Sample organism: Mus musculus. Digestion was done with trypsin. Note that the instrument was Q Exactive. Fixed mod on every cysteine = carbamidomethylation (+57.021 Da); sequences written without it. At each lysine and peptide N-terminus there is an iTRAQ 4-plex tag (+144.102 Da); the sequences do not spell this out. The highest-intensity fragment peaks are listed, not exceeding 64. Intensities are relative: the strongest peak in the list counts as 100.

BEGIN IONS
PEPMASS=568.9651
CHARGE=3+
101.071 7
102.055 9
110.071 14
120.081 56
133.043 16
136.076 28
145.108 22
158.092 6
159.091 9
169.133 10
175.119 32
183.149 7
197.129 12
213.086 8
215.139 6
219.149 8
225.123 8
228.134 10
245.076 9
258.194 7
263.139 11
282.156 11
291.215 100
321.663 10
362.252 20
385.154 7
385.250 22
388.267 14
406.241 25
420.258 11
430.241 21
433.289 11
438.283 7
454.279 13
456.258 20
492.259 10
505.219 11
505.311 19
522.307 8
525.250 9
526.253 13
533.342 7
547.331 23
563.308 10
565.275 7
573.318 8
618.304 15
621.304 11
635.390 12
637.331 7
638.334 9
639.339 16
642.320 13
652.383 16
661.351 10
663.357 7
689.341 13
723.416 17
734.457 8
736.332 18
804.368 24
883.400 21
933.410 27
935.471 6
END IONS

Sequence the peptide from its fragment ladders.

Precursor m/z 568.9651, charge 3+, neutral mass 1703.873 Da.

y series read C-terminus first; origin at water plus a proton (19.018):
y1 291.215: +272.197 = K(+144.10)
y2 406.241: +115.026 = D
y3 505.311: +99.070 = V
y4 652.383: +147.072 = F
y5 723.416: +71.033 = A
From: last y ion; to: whole peptide (MH+); difference: 981.46 = unidentified residues

b series (read from the N-terminus; start 1.007, a proton):
b? 492.259: +491.252 = unidentified residues
b? 621.304: +129.045 = E
b? 736.332: +115.028 = a gap consistent with D
b? 883.400: +147.068 = F

From b 883.400, y 723.416 and the neutral mass: 99.07 = V

These singly charged ions give only part of the sequence: <491.252>E<115.028>FVAFVDK.

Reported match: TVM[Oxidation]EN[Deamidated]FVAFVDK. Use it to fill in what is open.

[iTRAQ4plex]-TVM[Oxidation] weighs 491.254, for the gap of 491.252.
N[Deamidated] weighs 115.027, for the gap of 115.028.
Its calculated mass is 1703.868 Da, and the precursor gives 1703.873.

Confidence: 0.99
Explained peaks: 291.215 y(1); 406.241 y(2); 505.311 y(3); 652.383 y(4); 723.416 y(5); 492.259 b(3); 621.304 b(4); 736.332 b(5); 883.400 b(6); 102.055 immonium E; 120.081 immonium F; 145.108 cleaved tag